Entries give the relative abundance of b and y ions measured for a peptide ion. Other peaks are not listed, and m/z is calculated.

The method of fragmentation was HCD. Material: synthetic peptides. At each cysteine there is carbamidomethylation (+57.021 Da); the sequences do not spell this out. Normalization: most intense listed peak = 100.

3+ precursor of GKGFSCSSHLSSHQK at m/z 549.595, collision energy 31
147.113 12 y1
186.124 23 b2
243.145 2 b3
275.171 8 y2
390.214 3 b4
412.230 3 y3
418.722 2 y7++
474.703 11 b9++
499.262 4 y4
531.245 7 b10++
585.770 7 y10++
586.294 17 y5
629.286 21 y11++
686.807 8 b13++
699.378 10 y6
702.820 12 y12++
731.331 100 y13++
750.836 5 b14++
836.437 4 y7
923.469 2 y8

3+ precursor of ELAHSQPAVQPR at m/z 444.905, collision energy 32
136.589 1 y2++
175.119 14 y1
243.134 1 b2
250.153 1 y4++
272.172 33 y2
314.171 1 b3
333.664 2 b6++
334.198 18 y6++
400.230 35 y3
417.709 1 b8++
451.230 3 b4
499.299 100 y4
510.273 3 y9++
545.791 1 y10++
570.336 34 y5
666.321 15 b6
667.389 37 y6
795.447 2 y7
834.410 2 b8
882.479 6 y8

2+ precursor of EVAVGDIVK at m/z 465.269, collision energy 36
147.113 30 y1
229.118 19 b2
246.181 43 y2
300.155 5 b3
315.695 1 y6++
359.265 20 y3
399.224 1 b4
456.245 18 b5
474.292 6 y4
531.314 100 y5
630.382 33 y6
701.419 51 y7
800.488 1 y8

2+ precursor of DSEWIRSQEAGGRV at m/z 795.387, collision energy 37
203.066 14 b2
332.109 37 b3
388.230 9 y4
459.267 46 y5
480.254 6 y9++
518.188 20 b4
536.797 8 y10++
588.310 8 y6
629.836 38 y11++
631.272 6 b5
716.369 13 y7
736.847 42 b13++
737.873 100 y13++
787.373 22 b6
803.401 45 y8
1002.464 8 b8
1131.506 31 b9
1202.544 11 b10
1259.565 8 b11
1316.587 8 b12

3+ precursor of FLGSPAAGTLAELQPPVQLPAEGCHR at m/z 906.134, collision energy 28
175.119 4 y1
261.160 16 b2
312.178 1 y2
318.181 6 b3
405.213 7 b4
413.685 7 y7++
470.227 2 y8++
502.266 1 b5
529.230 4 y4
534.256 1 y9++
573.303 2 b6
583.790 1 y10++
632.317 3 y11++
644.340 2 b7
658.273 1 y5
680.843 100 y12++
701.362 1 b8
729.310 1 y6
744.872 1 y13++
801.414 1 y14++
802.409 1 b9
826.362 26 y7
865.936 2 y15++
901.454 2 y16++
915.493 2 b10
939.447 5 y8
957.996 1 y17++
986.531 2 b11
1008.520 2 y18++
1037.031 5 y19++
1067.505 5 y9
1072.549 4 y20++
1108.068 2 y21++
1115.573 6 b12
1156.594 22 y22++
1166.573 1 y10
1200.110 1 y23++
1228.621 15 y24++
1263.626 7 y11
1285.163 1 y25++
1356.716 6 b14
1360.679 28 y12
1488.738 2 y13

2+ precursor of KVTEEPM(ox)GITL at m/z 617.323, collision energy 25
132.102 8 y1
228.171 4 b2
233.150 100 y2
329.218 4 b3
342.682 1 b6++
346.234 1 y3
403.255 2 y4
416.199 6 b7++
444.710 16 b8++
458.261 8 b4
501.252 12 b9++
551.776 55 b10++
587.304 27 b5
647.343 22 y6
684.356 2 b6
776.386 3 y7
831.392 14 b7
888.413 25 b8
1001.497 74 b9
1006.476 1 y9
1102.545 9 b10

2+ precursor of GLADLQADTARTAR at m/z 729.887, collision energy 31
171.113 12 b2
175.119 17 y1
242.150 7 b3
246.156 2 y2
347.204 5 y3
357.177 16 b4
395.712 2 y7++
431.230 3 y8++
470.261 10 b5
495.260 5 y9++
503.305 1 y4
551.802 100 y10++
556.788 1 b11++
574.342 1 y5
598.320 3 b6
609.315 9 y11++
644.834 9 y12++
669.357 2 b7
675.390 28 y6
701.376 1 y13++
784.384 7 b8
790.417 4 y7
861.454 5 y8
956.468 1 b10
989.512 4 y9
1102.596 1 y10
1112.569 2 b11
1213.617 1 b12
1217.623 1 y11
1284.654 7 b13

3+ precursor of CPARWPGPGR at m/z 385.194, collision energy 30
165.100 4 y3++
175.119 19 y1
232.140 2 y2
242.137 6 y5++
243.118 1 b4++
329.128 2 b3
329.193 20 y3
336.158 1 b5++
386.215 25 y4
413.228 5 y7++
448.746 46 y8++
483.267 34 y5
485.229 7 b4
497.272 100 y9++
669.347 8 y6
671.308 2 b5

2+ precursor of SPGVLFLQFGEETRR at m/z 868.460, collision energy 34
175.119 100 y1
185.092 23 b2
242.114 94 b3
331.220 3 y2
341.182 72 b4
432.268 34 y3
454.266 44 b5
511.754 3 y8++
561.310 25 y4
568.296 9 y9++
601.334 27 b6
641.831 19 y10++
690.353 5 y5
698.373 28 y11++
714.419 16 b7
747.374 17 y6
747.907 14 y12++
776.418 65 y13++
824.944 33 y14++
842.477 15 b8
894.443 23 y7
1022.501 22 y8
1135.585 23 y9
1175.609 4 b11
1282.654 21 y10
1395.738 10 y11
1561.801 9 b14